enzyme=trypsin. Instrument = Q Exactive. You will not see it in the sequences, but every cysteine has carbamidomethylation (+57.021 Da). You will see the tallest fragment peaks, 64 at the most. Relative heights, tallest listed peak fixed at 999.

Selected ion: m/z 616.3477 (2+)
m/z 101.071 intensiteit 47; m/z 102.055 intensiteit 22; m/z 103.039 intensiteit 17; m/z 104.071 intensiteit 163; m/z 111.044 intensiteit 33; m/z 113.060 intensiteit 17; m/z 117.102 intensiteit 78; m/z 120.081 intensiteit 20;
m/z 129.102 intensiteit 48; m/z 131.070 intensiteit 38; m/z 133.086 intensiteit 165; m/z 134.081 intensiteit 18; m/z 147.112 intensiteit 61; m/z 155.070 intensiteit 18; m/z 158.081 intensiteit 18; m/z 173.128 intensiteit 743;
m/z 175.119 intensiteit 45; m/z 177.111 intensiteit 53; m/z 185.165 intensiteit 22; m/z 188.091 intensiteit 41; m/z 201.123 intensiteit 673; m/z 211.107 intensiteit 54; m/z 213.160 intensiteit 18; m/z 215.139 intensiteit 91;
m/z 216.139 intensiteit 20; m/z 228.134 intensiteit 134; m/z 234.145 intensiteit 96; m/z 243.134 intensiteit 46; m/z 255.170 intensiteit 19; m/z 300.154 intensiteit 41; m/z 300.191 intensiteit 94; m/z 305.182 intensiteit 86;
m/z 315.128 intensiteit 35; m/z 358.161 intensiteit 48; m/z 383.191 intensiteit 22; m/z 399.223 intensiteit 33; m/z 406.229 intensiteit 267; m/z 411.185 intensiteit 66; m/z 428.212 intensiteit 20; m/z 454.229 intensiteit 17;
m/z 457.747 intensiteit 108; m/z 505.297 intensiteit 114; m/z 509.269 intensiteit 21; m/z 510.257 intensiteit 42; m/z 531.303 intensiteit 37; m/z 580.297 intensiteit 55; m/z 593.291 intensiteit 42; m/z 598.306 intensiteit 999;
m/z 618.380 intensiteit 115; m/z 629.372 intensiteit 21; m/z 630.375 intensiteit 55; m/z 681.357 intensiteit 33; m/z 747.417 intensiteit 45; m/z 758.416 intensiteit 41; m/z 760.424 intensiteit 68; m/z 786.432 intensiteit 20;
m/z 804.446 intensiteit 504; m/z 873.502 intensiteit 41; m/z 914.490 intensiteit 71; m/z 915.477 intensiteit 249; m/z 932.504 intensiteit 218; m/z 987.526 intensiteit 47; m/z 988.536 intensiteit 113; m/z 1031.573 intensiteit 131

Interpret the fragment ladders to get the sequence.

The precursor ion (m/z 616.3477, charge 2+) has a neutral mass of 1230.681 Da.

y series from the C-terminal end, starting value H2O + H+ (19.018):
y1 147.112: +128.094 = K
y2 234.145: +87.033 = S
y3 305.182: +71.037 = A
y4 406.229: +101.047 = T
y5 505.297: +99.068 = V
y6 618.380: +113.083 = L/I
y7 747.417: +129.037 = E
y8 804.446: +57.029 = G
y9 932.504: +128.058 = Q
y10 1031.573: +99.069 = V
From the last y ion to the intact peptide (MH+): 200.12 = a mass that would fit L/I + S, or T + V

b ladder, starting at 1.007 for a proton, read from the N-terminus:
b2 201.123: +200.116 = a mass that would fit L/I + S, or T + V
b3 300.191: +99.068 = V

Combined: <200.116>VQGELVTASK. These steps give only the mass of each gap. Mass does not tell L from I, so L stands for either.

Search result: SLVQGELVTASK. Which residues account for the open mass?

200.116 Da is SL, whose residues add up to 200.116.
The peptide's calculated mass is 1230.682 Da.

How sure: 99%
Fragment annotation:
- imm. Q, 101.071
- imm. E, 102.055
- y1-H2O, 129.102
- y1, 147.112
- a2, 173.128
- int. LV-CO, 185.165
- b2, 201.123
- int. LV, 213.160
- int. EL-CO, 215.139
- int. VQ, 228.134
- y2, 234.145
- int. EL, 243.134
- int. GEL, 300.154
- b3, 300.191
- y3, 305.182
- int. QGE, 315.128
- int. GELV, 399.223
- y4, 406.229
- int. QGEL, 428.212
- y9-H2O^2, 457.747
- y5, 505.297
- y6, 618.380
- y7, 747.417
- y8-H2O, 786.432
- y8, 804.446
- y9-H2O, 914.490
- y9-NH3, 915.477
- y9, 932.504
- y10, 1031.573